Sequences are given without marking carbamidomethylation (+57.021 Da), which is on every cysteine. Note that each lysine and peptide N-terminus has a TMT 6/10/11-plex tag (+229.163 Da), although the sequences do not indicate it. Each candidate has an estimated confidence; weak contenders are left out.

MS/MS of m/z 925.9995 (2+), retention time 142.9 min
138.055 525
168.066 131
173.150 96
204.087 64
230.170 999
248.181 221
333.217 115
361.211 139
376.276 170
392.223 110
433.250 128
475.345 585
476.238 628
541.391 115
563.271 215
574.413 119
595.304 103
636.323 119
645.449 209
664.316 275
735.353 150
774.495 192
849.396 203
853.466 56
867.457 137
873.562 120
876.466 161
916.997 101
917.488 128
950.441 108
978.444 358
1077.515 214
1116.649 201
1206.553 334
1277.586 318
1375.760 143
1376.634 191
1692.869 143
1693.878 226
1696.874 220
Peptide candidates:
- MDSTANEVEAVKV (near certain, 99%)
Mods: only the fixed ones
Precursor mass error: -0.9 ppm
Backbone bonds with an ion: 12 of 12
From protein: Protein disulfide-isomerase (P4HB, P07237)
Residues: 425-437
Species: Homo sapiens
Specificity: one end was not made by the enzyme
Order taken from the database: none
Peak assignments:
- cleaved tag, 230.170
- a1, 333.217
- b1, 361.211
- y2, 475.345
- b2, 476.238
- b3, 563.271
- y3, 574.413
- a4, 636.323
- y4, 645.449
- b4, 664.316
- b5, 735.353
- y5, 774.495
- b6, 849.396
- b12^2+, 867.457
- y6, 873.562
- prec-H2O^2+, 916.997
- prec-NH3^2+, 917.488
- a7, 950.441
- b7, 978.444
- b8, 1077.515
- y8, 1116.649
- b9, 1206.553
- b10, 1277.586
- y11, 1375.760

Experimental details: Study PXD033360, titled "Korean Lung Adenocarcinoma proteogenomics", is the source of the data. Taxonomy: Homo sapiens. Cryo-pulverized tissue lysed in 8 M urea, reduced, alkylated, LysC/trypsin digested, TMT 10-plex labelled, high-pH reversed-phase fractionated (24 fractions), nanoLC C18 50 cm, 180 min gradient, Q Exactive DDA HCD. Experimental condition: material: lung tissue; clinical group: never-smoker lung adenocarcinoma without EGFR or ALK alteration; extract: tryptic peptides, high-pH reversed-phase fraction, global proteome; fraction: 24. The protease used was trypsin. Which instrument and fragmentation? Q Exactive and HCD.